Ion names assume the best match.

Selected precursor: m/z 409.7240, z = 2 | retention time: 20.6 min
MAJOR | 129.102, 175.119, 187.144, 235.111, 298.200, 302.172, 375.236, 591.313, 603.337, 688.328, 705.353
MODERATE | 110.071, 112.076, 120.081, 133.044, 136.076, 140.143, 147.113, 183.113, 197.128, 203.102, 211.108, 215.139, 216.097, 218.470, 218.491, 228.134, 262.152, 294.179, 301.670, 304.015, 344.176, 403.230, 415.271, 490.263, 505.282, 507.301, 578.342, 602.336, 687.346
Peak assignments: 175.119 y1 +R, 262.152 y2 +S, 375.236 y3 +L, 490.263 y4 +D, 591.313 y5 +T, 705.353 y6 +N, 228.134 b2 +IN, 687.346 y6-H2O, 688.328 y6-NH3, 344.176 y6-H2O²⁺, 211.108 b2-NH3, 216.097 NT internal
Rank 1: INTDLSR
Assignment confidence: 99%
Modified residues: none
Chemical formula: C33H59N11O13
Mass error: +5.0 ppm
Matched intensity: 42%
Cleavages seen: 6 of 6
From protein: Large ribosomal subunit protein uL4 (RPL4, P36578)
Position in protein: 285-291
Peptide ends: one end was not made by the enzyme
Residues the ladder does not order: none

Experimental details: Source organism: Homo sapiens. Digest: trypsin. Precursors were fragmented using HCD; instrument: Q Exactive.